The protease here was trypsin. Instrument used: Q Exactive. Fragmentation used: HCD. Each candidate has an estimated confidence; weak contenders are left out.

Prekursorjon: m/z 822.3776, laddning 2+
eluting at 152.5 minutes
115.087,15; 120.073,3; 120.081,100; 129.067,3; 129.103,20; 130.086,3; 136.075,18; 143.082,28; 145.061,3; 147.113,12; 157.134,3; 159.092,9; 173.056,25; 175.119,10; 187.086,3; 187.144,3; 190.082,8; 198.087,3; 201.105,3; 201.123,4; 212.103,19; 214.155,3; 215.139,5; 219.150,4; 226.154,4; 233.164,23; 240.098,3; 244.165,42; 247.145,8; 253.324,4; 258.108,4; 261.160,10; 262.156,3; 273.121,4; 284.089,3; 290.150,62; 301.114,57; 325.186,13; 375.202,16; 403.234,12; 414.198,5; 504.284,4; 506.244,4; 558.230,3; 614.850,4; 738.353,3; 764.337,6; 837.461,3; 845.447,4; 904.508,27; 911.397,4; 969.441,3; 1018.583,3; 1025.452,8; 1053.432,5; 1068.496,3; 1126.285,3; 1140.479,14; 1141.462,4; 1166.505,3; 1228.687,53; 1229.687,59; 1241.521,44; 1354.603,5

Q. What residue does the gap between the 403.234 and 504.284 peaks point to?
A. The residue matching the gap of 101.050 is threonine (T), residue mass 101.048.

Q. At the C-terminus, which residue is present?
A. K = lysine.

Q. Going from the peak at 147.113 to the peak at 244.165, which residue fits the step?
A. A gap of 97.052 fits proline (P), residue mass 97.053.

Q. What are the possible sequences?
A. {"[Carbamyl]-VFITDNFEEMMPK": "very likely, 85%"}

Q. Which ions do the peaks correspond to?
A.
| m/z | ion |
|---|---|
| 147.113 | y1 |
| 244.165 | y2 |
| 375.202 | y3 |
| 506.244 | y4 |
| 764.337 | y6 |
| 911.397 | y7 |
| 1025.452 | y8 |
| 1140.479 | y9 |
| 1241.521 | y10 |
| 1354.603 | y11 |
| 143.082 | b1 |
| 290.150 | b2 |
| 403.234 | b3 |
| 504.284 | b4 |
| 129.103 | y1-H2O |
| 130.086 | y1-NH3 |
| 226.154 | y2-H2O |
| 115.087 | a1 |
| 262.156 | a2 |
| 187.144 | internal IT-CO |
| 215.139 | internal IT |
| 233.164 | internal FI-CO |
| 261.160 | internal FI |
| 120.081 | immonium F |

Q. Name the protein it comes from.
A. Histidine kinase/HSP90-like ATPase domain-containing protein (NEMVEDRAFT_v1g181671, A7RT97), residues 432 to 444.

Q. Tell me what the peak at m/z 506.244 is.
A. Peak m/z 506.244 -> y4: the last 4 residues (MMPK), charge 1+.

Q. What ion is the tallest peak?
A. Peak at m/z 120.081, assigned immonium F: the immonium ion of phenylalanine.